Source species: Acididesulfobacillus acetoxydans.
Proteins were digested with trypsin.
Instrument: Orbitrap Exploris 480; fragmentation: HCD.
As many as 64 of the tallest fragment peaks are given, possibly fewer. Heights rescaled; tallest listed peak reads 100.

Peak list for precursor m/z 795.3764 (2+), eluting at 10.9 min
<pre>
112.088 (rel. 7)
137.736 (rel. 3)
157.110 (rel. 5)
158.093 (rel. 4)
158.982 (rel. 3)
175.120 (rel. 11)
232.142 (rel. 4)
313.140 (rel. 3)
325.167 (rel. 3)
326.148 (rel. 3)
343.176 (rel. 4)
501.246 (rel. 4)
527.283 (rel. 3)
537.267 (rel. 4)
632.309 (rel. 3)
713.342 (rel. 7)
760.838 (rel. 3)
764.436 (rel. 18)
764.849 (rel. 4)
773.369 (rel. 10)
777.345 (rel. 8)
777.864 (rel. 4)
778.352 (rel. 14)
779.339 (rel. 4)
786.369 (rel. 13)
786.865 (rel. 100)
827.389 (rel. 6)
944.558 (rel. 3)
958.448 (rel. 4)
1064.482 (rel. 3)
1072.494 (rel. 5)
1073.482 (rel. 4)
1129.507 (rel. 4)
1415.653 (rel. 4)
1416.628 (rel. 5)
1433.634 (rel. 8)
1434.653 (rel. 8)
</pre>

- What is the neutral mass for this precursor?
  First m/z − 1.00728, then × 2: 1588.738 Da.

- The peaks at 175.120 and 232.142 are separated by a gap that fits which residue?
  The residue mass of glycine (G) is 57.021, which matches the gap of 57.022.

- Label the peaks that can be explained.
  Imm-R-NH3 112.088, y1-H2O 157.110, y1-NH3 158.093, y1 175.120, y2 232.142, y3-NH3 343.176, y5-NH3 501.246, y6 632.309, b7 713.342, parent-H2O(2+) 786.369, parent-NH3(2+) 786.865, b8 827.389, b9 958.448, b10 1072.494, b11 1129.507, y14-NH3 1416.628, y14 1433.634

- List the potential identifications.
  RAGAGNWNMNGTQGR
P(correct): 99%
Competing matches: none in contention

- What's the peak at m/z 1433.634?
  The ion y14 accounts for m/z 1433.634: the last 14 residues (AGAGNWNMNGTQGR), charge 1+.